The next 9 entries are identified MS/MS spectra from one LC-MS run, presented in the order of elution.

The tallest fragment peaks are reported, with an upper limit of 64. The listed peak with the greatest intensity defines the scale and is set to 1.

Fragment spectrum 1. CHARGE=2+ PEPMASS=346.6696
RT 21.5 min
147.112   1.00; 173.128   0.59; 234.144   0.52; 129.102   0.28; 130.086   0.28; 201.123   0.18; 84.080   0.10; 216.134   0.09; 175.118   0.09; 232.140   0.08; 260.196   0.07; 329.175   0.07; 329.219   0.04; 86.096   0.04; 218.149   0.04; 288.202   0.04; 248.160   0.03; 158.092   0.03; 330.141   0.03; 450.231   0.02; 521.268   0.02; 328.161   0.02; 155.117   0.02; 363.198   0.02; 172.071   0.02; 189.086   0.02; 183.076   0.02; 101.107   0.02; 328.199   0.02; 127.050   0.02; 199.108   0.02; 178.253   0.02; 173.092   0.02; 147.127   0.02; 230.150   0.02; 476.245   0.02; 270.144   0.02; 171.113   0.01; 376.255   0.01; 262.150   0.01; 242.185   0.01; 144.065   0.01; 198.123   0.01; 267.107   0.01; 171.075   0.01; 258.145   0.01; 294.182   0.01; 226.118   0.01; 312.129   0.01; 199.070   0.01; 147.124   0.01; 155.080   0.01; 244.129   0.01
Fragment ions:
* 175.118 = y1 +R
* 262.150 = y2 +S
* 363.198 = y3 +T
* 450.231 = y4 +S
* 521.268 = y5 +A
* 172.071 = b2 +GN
* 330.141 = b4 +AS
* 158.092 = y1-NH3
* 312.129 = b4-H2O
Candidate sequences:
#1 GNASTSR, probability 90%
Formula: C25H45N11O12
Matched intensity: 6%

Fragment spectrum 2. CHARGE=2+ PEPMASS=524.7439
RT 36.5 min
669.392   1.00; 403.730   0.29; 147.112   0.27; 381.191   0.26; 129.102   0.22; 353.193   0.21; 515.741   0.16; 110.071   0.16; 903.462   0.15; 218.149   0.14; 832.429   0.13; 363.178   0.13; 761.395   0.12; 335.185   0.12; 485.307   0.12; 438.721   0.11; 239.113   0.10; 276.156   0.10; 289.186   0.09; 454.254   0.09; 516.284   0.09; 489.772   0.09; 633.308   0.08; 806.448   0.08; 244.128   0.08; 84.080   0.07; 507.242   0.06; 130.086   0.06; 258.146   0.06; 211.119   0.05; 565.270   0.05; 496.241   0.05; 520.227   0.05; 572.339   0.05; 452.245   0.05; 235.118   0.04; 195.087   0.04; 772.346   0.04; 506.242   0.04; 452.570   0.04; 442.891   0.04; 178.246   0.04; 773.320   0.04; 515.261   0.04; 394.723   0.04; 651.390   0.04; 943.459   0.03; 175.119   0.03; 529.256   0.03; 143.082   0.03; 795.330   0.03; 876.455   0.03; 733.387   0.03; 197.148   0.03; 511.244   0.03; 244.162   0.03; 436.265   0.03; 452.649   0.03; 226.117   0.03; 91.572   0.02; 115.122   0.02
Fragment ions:
* 147.112 = y1 +K
* 276.156 = y2 +E
* 520.227 = y4 +DE
* 633.308 = y5 +I
* 761.395 = y6 +K
* 438.721 = y7++ +D
* 496.241 = y8++ +D
* 529.256 = b5
* 773.320 = b7 +DE
* 129.102 = y1-H2O
* 130.086 = y1-NH3
* 258.146 = y2-H2O
* 511.244 = b5-H2O
* 515.741 = precursor-H2O++
* 84.080 = K-NH3 immonium
Candidate sequences:
#1 GDDKIDEEK, probability 99%
Formula: C42H69N11O20
Matched intensity: 25%
Looks chimeric with: AATHPSPVAAK, charge 2, m/z 525.29; its peaks: b2 143.082, y2 218.149, b3 244.128, y3 289.186, y5 485.307, b6 565.270, y6 572.339, y7 669.392, y8 806.448, b9 832.429, b10 903.462

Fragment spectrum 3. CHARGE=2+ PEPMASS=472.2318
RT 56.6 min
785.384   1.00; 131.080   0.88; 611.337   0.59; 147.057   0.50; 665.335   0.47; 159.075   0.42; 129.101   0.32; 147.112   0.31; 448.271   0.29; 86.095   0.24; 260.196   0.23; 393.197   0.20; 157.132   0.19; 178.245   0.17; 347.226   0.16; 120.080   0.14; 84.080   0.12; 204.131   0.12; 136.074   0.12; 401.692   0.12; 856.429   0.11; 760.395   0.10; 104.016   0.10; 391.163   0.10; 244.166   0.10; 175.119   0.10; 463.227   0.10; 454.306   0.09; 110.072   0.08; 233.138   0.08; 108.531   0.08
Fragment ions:
* 147.112 = y1 +K
* 260.196 = y2 +L
* 347.226 = y3 +S
* 448.271 = y4 +T
* 611.337 = y5 +Y
* 785.384 = y6 +C[+71.0371]
* 393.197 = y6++
* 856.429 = y7 +A
* 159.075 = b2 +SA
* 129.101 = y1-H2O
* 131.080 = a2
* 463.227 = precursor-H2O++
* 84.080 = K-NH3 immonium
* 86.095 = L/I immonium
* 136.074 = Y immonium
Candidate sequences:
#1 SAC[+71.0371]YTSLK, probability 90%

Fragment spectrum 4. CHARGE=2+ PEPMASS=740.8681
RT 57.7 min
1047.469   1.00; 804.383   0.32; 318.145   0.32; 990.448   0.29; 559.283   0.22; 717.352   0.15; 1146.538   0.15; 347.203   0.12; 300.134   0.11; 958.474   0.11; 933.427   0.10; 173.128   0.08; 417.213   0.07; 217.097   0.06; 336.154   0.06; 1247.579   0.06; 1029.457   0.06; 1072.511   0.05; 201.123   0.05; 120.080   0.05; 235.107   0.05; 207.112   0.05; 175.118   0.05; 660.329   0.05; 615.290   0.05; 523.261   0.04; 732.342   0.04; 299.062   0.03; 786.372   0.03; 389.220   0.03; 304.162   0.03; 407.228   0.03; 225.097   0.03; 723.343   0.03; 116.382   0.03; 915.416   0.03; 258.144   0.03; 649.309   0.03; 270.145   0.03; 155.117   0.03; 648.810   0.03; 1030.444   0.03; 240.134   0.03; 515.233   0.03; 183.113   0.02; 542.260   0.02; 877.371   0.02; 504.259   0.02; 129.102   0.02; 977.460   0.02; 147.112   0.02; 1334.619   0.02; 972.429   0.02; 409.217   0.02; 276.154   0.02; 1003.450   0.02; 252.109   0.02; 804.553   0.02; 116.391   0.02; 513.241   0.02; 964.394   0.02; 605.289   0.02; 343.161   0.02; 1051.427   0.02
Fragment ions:
* 147.112 = y1 +K
* 276.154 = y2 +E
* 504.259 = y4 +VE
* 958.474 = y8
* 1072.511 = y9 +N
* 605.289 = y10++ +H
* 648.810 = y11++ +S
* 409.217 = b4
* 523.261 = b5 +N
* 977.460 = b9
* 1334.619 = b12 +VEE
* 129.102 = y1-H2O
* 258.144 = y2-H2O
* 615.290 = y5-H2O
* 732.342 = precursor-NH3++
* 649.309 = y11++ 13C
Candidate sequences:
#1 AISHNPDLEVEEK, probability 90%
Formula: C63H101N17O24
Matched intensity: 12%

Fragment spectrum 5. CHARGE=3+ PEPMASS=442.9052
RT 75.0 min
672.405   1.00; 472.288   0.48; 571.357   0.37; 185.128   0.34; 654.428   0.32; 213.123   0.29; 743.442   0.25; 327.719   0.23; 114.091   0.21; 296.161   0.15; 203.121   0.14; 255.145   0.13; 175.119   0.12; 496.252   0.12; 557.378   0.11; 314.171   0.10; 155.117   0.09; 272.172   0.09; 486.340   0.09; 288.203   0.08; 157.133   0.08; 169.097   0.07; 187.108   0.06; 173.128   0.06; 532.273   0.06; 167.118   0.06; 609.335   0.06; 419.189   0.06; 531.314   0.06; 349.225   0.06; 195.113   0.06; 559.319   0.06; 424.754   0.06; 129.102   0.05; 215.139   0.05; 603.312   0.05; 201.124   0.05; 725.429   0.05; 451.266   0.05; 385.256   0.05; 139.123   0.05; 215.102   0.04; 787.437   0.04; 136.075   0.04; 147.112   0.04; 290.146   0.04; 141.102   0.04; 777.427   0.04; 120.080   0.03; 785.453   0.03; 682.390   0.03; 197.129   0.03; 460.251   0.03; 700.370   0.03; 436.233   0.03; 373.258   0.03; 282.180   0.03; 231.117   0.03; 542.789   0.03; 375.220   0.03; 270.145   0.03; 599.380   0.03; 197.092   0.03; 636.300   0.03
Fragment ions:
* 175.119 = y1 +R
* 290.146 = y2 +D
* 419.189 = y3 +E
* 532.273 = y4 +L
* 603.312 = y5 +A
* 700.370 = y6 +P
* 542.789 = y9++ +DRL
* 314.171 = b5++
* 496.252 = b4-H2O
* 609.335 = b5-H2O
* 777.427 = b7-H2O
* 215.139 = a2
Candidate sequences:
#1 ELDRLPALEDR, probability 90%
Formula: C56H95N17O20
Matched intensity: 11%

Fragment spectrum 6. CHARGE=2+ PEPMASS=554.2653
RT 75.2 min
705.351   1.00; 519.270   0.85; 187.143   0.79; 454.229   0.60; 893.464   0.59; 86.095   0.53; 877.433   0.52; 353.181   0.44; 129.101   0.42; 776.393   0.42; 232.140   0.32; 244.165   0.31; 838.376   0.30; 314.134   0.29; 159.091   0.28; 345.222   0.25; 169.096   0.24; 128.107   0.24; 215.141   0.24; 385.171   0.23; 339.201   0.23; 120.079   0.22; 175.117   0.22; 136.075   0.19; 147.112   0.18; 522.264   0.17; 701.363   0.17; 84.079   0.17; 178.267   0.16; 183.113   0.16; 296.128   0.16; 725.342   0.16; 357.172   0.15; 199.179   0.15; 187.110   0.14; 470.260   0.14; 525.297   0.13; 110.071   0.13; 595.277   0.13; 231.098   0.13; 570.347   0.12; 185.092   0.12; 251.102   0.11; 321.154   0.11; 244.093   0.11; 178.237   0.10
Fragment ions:
* 175.117 = y1 +R
* 232.140 = y2 +G
* 345.222 = y3 +I
* 519.270 = y4 +C[+71.0371]
* 705.351 = y5 +W
* 353.181 = y5++
* 776.393 = y6 +A
* 877.433 = y7 +T
* 231.098 = b2 +ET
* 314.134 = b3-H2O
* 385.171 = b4-H2O
* 86.095 = L/I immonium
* 159.091 = W immonium
Candidate sequences:
#1 ETTAWC[+71.0371]IGR, probability 90%

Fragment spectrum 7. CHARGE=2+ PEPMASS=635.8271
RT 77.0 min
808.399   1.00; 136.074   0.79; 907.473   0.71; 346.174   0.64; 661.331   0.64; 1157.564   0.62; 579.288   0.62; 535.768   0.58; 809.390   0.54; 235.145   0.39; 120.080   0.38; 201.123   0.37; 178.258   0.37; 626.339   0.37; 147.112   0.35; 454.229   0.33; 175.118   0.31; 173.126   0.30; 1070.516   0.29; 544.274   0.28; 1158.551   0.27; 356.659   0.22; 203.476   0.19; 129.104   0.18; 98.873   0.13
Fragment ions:
* 147.112 = y1 +K
* 661.331 = y5
* 808.399 = y6 +F
* 907.473 = y7 +V
* 454.229 = y7++
* 1070.516 = y8 +Y
* 535.768 = y8++
* 1157.564 = y9 +S
* 579.288 = y9++
* 201.123 = b2 +IS
* 346.174 = b3-H2O
* 173.126 = a2
* 120.080 = F immonium
* 136.074 = Y immonium
Candidate sequences:
#1 ISYVFHETFK, probability 99%
Formula: C62H87N13O16
Matched intensity: 70%

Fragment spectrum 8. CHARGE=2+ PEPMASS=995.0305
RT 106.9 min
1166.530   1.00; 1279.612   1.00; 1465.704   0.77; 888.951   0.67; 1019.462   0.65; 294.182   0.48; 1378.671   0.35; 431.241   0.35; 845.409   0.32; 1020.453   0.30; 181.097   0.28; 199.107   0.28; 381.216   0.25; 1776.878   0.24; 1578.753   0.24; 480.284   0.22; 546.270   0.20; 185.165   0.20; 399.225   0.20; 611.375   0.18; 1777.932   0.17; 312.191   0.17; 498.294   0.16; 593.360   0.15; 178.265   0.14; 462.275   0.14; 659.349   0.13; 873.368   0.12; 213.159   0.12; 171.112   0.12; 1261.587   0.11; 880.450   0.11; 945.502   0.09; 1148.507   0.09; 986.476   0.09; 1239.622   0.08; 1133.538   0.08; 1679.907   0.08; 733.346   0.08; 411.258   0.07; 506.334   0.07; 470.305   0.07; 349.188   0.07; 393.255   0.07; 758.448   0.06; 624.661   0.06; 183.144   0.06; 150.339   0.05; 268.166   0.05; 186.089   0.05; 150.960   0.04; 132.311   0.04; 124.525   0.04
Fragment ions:
* 294.182 = y2 +FK
* 431.241 = y3 +H
* 546.270 = y4 +D
* 659.349 = y5 +I
* 845.409 = y7 +GE
* 1019.462 = y8 +C[+71.0371]
* 1166.530 = y9 +F
* 1279.612 = y10 +L
* 1378.671 = y11 +V
* 1465.704 = y12 +S
* 733.346 = y12++
* 1776.878 = y15 +PTL
* 888.951 = y15++
* 945.502 = y16++ +L
* 213.159 = b2 +VL
* 411.258 = b4 +PT
* 611.375 = b6 +LS
* 1148.507 = y9-H2O
* 1261.587 = y10-H2O
* 880.450 = y15-NH3++
* 393.255 = b4-H2O
* 506.334 = b5-H2O
* 593.360 = b6-H2O
* 185.165 = a2
* 171.112 = PT-CO internal
* 181.097 = PT-H2O internal
* 199.107 = PT internal
* 312.191 = LPT internal
* 399.225 = PTLS internal
* 498.294 = PTLSV internal
Candidate sequences:
#1 VLPTLSVLFC[+71.0371]GEIDHFK, probability 90%

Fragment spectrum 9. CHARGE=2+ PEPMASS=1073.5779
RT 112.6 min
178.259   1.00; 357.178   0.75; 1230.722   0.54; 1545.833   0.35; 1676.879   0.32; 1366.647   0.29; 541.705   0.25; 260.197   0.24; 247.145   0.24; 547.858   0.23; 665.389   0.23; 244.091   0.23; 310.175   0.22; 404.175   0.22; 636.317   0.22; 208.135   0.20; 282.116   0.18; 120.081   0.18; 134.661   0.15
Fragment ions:
* 310.175 = y2 +YK
* 665.389 = y5 +ELI
* 1230.722 = y10
* 1545.833 = y13 +NSN
* 1676.879 = y14 +M
* 357.178 = b3 +IDQ
Candidate sequences:
#1 IDQLMNSNPLEIIELIYK, probability 90%
Formula: C97H160N22O30S
Matched intensity: 40%

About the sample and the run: Experimental condition: organism: Saccharomyces cerevisiae. The protease used was trypsin. MS2 fragmentation method: HCD.